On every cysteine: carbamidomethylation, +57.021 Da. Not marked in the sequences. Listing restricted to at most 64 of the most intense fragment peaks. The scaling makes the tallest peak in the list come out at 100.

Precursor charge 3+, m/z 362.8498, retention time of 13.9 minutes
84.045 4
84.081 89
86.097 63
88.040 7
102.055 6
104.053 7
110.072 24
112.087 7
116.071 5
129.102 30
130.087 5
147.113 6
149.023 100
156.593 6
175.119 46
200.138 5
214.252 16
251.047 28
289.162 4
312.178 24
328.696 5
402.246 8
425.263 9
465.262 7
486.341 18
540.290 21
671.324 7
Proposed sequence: KADTMDIHR
Estimated confidence: 99%
Modified residues: none; Molecular formula: C44H75N15O15S; Precursor mass error: -1.1 ppm; Explained intensity: 57%; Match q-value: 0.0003; Protein match: Tumor suppressor candidate 3 (DPMN_116978, A0A9D4KPN3); Position in protein: 145-153; Organism: Dreissena polymorpha; Neutral mass: 1085.528 Da
Annotated peaks: 175.119: y1 | 312.178: y2 | 156.593: y2^2 | 425.263: y3 | 540.290: y4 | 671.324: y5 | 200.138: b2 | 84.081: K-NH3 immonium | 86.097: L/I immonium | 88.040: D immonium | 104.053: M immonium | 110.072: H immonium | 112.087: R-NH3 immonium

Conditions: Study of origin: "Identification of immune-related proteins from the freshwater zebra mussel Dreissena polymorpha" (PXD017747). The sample was taken from Dreissena polymorpha. enzyme=trypsin. Acquisition was done on Q Exactive HF.